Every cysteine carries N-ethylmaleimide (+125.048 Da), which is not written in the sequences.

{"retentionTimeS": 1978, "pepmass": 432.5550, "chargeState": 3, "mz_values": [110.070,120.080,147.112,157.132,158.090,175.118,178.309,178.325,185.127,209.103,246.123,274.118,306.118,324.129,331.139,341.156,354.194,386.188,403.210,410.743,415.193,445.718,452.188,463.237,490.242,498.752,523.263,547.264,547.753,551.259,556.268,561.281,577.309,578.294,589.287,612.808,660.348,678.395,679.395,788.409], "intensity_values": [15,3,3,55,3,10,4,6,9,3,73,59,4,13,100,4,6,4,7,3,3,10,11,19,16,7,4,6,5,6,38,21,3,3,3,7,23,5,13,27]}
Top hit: AIDAHQVASPMR (99%)
Modifications: none | Formula: C54H90N18O17S | Calculated monoisotopic mass: 1294.6452 Da | Explained intensity: 49% | Neutral mass: 1294.643 Da
Peaks accounted for: y(1) = 175.118, y(3) = 403.210, y(4) = 490.242, y(5) = 561.281, y(6) = 660.348, y(7) = 788.409, y(8)++ = 463.237, y(9)++ = 498.752, y(10)++ = 556.268, y(11)++ = 612.808, b(2) = 185.127, y(1)-NH3 = 158.090, y(3)-NH3 = 386.188, y(10)-H2O++ = 547.264, y(10)-NH3++ = 547.753, a(2) = 157.132, int AH = 209.103, int DAH = 324.129, int DAHQ = 452.188, immonium H = 110.070

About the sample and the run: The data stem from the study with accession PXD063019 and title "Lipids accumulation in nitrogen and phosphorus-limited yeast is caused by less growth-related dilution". Species in the dataset: Yarrowia lipolytica and Rhodotorula toruloides. Sample conditions: strain: IFO0880; material: cells; method: label-free data-dependent acquisition, Orbitrap Fusion Lumos. Digestion protease: trypsin. The fragments were produced by HCD.